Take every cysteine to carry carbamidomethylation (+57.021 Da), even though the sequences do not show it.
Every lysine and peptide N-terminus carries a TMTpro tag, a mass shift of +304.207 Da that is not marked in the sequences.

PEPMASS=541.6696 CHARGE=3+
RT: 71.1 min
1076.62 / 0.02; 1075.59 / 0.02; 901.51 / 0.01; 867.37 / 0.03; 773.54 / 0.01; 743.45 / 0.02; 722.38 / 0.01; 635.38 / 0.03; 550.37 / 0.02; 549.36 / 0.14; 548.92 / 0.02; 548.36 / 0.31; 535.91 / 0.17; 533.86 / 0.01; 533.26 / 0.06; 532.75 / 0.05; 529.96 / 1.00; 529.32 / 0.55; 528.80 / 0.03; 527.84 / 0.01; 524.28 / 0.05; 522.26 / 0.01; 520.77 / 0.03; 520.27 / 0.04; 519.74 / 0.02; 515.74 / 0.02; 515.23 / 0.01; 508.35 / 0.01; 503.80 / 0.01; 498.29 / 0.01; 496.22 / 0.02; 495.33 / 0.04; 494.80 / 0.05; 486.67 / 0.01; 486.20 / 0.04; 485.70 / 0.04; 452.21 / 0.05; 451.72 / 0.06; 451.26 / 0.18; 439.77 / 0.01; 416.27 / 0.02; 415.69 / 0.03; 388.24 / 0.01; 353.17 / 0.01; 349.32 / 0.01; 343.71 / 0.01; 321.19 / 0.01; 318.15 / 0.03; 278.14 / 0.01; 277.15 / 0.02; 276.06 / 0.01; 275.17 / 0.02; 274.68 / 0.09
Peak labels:
* 451.26 = y1 +K
* 548.36 = y2 +P
* 274.68 = y2++
* 635.38 = y3 +S
* 318.15 = y3++
* 415.69 = b5++
* 494.80 = b7++ +AS
* 1075.59 = b8 +S
* 485.70 = b7-H2O++
* 529.32 = b8-H2O++ or b2-H2O
* 535.91 = precursor-H2O+++
Proposed peptides:
#1 ELLLGASSPK: secure
PTMs: only the fixed ones | Calculated mass: 1621.9900 Da | Precursor error: -1.9 ppm | Matched intensity: 42% | Backbone bonds with an ion: 4 of 9 | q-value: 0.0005 | From protein: WD repeat- and FYVE domain-containing protein 4 (WDFY4, Q6ZS81) | Residues: 1884-1893 | Residues the ladder does not order: E1-G5, A6-S7

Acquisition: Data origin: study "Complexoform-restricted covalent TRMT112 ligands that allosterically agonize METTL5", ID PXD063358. Biological source: Homo sapiens. Sample details: strain: Ramos; material: cells; extract: streptavidin enrichment of probe-labelled proteins (protein-directed ABPP); method: TMT multiplex, MS3, Orbitrap; multiplexed conditions: DMSO or competitors FWG-1A, FWG-1B, FWG-2A, FWG-2B (50 µM, 3 h) followed by alkyne probes FWG-3A, FWG-3B, FWG-4A, FWG-4B (10 µM, 1 h); fraction: 08. Proteolysis: trypsin. Fragmentation by CID. Fragment tolerance: 0.5 m/z.